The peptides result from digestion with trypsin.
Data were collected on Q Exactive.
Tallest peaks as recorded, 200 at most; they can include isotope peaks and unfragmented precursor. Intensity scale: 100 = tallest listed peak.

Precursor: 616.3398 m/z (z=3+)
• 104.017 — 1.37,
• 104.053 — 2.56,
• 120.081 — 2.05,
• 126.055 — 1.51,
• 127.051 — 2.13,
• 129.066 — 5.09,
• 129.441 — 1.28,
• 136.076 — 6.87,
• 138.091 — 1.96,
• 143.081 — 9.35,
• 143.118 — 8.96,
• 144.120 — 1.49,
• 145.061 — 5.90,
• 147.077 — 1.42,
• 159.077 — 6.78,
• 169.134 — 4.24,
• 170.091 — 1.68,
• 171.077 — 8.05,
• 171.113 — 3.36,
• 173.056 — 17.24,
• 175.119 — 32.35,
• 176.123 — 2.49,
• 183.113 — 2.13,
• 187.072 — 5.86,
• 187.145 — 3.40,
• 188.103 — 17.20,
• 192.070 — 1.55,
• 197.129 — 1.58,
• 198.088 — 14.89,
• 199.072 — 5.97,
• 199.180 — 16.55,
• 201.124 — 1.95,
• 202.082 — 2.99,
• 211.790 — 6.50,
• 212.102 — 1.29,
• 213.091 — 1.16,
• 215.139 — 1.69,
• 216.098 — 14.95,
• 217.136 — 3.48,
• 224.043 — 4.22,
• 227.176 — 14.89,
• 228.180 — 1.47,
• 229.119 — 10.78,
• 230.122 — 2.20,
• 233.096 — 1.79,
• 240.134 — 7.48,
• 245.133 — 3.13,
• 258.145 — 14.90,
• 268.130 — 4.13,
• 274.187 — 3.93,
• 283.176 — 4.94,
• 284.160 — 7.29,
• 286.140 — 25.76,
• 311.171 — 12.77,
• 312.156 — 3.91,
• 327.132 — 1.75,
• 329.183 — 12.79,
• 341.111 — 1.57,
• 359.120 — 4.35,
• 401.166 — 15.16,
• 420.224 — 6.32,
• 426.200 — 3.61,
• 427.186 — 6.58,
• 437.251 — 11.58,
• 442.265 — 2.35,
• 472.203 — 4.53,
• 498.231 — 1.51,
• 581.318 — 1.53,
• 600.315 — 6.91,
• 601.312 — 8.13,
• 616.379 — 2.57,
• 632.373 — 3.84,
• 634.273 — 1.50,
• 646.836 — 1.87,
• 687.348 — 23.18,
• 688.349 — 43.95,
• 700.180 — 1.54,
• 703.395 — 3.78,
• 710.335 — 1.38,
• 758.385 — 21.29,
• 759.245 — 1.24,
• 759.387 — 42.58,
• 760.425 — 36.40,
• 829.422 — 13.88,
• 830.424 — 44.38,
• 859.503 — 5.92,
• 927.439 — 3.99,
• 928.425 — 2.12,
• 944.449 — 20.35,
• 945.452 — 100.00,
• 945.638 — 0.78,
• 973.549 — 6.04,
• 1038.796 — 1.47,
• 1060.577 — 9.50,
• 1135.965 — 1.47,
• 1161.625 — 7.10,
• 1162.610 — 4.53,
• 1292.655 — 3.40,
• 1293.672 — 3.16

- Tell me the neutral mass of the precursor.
  A neutral mass of 1845.998 Da follows from (m/z − 1.00728) × 3.

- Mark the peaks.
  175.119 (y1), 632.373 (y5), 760.425 (y7), 859.503 (y8), 973.549 (y9), 1060.577 (y10), 1161.625 (y11), 581.318 (y11^2), 1292.655 (y12), 646.836 (y12^2), 216.098 (b2), 329.183 (b3), 442.265 (b4), 198.088 (b2-H2O), 199.072 (b2-NH3), 311.171 (b3-H2O), 312.156 (b3-NH3), 188.103 (a2), 104.053 (Imm-M), 176.123 (y1 13C)

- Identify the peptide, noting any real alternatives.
  1) NTILIMTSNVGASELKR | 0.99

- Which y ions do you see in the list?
  y1, y5, y7, y8, y9, y10, y11 and y12.

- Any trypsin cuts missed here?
  1 missed: after K16.

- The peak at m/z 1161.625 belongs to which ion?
  m/z 1161.625 is y11: the last 11 residues (TSNVGASELKR), charge 1+.

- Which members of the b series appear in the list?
  b2, b3 and b4.